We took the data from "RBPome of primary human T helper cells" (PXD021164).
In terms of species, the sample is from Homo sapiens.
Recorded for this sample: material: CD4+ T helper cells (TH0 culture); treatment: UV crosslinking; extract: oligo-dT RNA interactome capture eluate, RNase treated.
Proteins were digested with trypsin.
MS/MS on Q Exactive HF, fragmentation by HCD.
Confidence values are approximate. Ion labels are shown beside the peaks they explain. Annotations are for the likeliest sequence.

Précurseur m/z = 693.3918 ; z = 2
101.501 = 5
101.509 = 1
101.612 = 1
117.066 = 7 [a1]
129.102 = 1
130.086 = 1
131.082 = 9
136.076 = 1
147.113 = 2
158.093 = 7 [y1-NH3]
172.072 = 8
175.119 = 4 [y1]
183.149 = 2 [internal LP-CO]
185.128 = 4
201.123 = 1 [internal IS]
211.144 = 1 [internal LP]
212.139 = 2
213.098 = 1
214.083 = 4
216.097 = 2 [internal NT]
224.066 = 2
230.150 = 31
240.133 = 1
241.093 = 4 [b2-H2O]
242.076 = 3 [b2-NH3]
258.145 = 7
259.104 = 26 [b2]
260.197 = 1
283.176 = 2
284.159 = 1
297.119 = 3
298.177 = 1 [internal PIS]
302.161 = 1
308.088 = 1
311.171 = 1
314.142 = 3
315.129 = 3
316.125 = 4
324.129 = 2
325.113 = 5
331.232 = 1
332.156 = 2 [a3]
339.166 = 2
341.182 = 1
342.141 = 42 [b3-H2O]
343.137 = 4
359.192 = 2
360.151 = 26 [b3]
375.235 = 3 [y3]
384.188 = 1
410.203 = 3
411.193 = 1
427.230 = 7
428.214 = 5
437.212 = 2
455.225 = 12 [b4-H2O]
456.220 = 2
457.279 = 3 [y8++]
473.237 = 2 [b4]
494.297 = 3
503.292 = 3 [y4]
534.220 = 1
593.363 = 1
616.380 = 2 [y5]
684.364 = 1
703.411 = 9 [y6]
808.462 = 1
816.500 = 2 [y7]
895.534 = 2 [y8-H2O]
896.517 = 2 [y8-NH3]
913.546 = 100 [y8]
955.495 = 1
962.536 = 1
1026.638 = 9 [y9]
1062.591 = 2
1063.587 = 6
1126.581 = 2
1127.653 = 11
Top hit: [Carbamidomethyl]-SNTLPISLQSIR
Est. probability: 0.70
Precursor neutral mass: 1384.769 Da